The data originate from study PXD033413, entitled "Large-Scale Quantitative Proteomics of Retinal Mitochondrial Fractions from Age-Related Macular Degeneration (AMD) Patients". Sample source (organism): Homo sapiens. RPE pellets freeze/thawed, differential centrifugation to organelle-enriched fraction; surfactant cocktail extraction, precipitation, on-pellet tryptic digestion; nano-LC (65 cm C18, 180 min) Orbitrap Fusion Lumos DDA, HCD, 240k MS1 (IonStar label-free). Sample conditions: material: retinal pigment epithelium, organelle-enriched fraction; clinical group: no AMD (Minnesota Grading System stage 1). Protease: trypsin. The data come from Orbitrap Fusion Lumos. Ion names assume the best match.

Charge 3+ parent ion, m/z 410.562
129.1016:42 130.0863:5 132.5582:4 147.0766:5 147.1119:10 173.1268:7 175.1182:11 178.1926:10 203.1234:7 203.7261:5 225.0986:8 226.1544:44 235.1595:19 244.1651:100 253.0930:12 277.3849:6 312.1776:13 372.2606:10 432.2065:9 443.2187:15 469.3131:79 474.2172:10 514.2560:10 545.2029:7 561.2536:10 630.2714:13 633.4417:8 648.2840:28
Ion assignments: y1-18 at 129.1016; y1-17 at 130.0863; a2 at 147.0766; y1 at 147.1119; y2-18 at 226.1544; y4^2 at 235.1595; y2 at 244.1651; y3 at 372.2606; b4 at 432.2065; y4 at 469.3131; int. SKEE at 474.2172; b5 at 561.2536; b6-18 at 630.2714; b6 at 648.2840
Rank 1: SSKEESLPKPK
How sure: confident
Other possibilities: none in contention
Calculated monoisotopic mass: 1228.6663 Da
Backbone bonds with an ion: 7 of 10
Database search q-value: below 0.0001
Taxon: Homo sapiens